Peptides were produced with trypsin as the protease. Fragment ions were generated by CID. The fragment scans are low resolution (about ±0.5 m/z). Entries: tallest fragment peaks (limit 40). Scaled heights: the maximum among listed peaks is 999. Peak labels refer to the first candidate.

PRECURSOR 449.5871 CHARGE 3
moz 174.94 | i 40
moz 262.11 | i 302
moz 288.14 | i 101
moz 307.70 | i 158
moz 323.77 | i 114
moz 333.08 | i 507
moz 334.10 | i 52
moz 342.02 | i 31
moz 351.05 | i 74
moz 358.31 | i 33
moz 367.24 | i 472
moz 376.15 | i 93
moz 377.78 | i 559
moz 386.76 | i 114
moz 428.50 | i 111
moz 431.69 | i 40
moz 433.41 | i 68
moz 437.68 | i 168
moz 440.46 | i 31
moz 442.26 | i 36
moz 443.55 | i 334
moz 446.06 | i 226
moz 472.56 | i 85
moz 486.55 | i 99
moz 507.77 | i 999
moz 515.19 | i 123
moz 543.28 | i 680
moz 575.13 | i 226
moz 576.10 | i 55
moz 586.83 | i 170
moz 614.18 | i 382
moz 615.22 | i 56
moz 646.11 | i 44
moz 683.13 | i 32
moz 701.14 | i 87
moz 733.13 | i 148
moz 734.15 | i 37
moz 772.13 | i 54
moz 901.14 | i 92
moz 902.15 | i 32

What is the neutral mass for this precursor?
1345.739 Da, from (m/z − 1.00728) × 3.

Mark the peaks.
174.94 → y1
262.11 → y2
333.08 → y3
446.06 → y4
575.13 → y5
288.14 → y5^2
646.11 → y6
323.77 → y6^2
733.13 → y7
367.24 → y7^2
515.19 → b3
614.18 → b4
307.70 → b4^2
701.14 → b5
351.05 → b5^2
772.13 → b6
386.76 → b6^2
901.14 → b7
507.77 → b8^2
543.28 → b9^2
586.83 → b10^2
683.13 → b5-18
342.02 → b5-18^2
377.78 → b6-18^2
442.26 → b7-18^2
443.55 → parent-18^3
576.10 → y5 13C
615.22 → b4 13C
734.15 → y7 13C
902.15 → b7 13C

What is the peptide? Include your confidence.
(tmt)-GDLVSAEIASR
Assignment confidence: secure
Next best: -

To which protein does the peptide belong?
Proline-rich transmembrane protein 1 (Prrt1, O35449), residues 256 to 266.

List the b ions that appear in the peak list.
b3, b4, b5, b6, b7, b8, b9 and b10.